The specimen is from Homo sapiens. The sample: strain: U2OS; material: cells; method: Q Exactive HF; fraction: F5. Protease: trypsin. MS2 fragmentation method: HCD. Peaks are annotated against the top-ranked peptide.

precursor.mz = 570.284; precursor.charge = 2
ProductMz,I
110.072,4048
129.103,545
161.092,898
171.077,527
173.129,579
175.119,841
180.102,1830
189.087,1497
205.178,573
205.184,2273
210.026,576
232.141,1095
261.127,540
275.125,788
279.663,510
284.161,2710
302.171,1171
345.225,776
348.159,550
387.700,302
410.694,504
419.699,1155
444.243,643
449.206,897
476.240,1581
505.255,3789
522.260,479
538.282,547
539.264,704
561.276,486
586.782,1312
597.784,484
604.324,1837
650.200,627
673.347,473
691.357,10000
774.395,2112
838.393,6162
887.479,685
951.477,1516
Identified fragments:
y6 691.357
y7 838.393
y4 505.255
b3-H2O 284.161
y7-CH4SO 774.395
y5 604.324
y8++ 476.240
y8 951.477
b2 189.087
b3 302.171
y7++ 419.699
y2 232.141
a2 161.092
b4 449.206
y1 175.119
y3 345.225
y8-CH4SO 887.479
y8-CH4SO++ 444.243
int(SLM[Oxidation]) 348.159
prec-CH4SO++ 538.282
int(LM[Oxidation]) 261.127
b2-H2O 171.077
y7-H2O++ 410.694
prec-H2O++ 561.276
y6-H2O 673.347
y7-CH4SO++ 387.700
ID: TSLM[Oxidation]SVC[Carbamidomethyl]LGR
Certainty: high, 99%
Lower-ranked matches: none
Modified residues: oxidation on M4 and carbamidomethylation on C7
Formula: C45H82N14O16S2
Intensity explained: 74%
Bond coverage: 8 of 9
Protein: E3 ubiquitin-protein ligase Topors (TOPORS, Q9NS56)
Position in protein: 1031-1040
Taxon: Homo sapiens
Observed mass: 1138.553 Da
Stretches of unproven order: T1-S2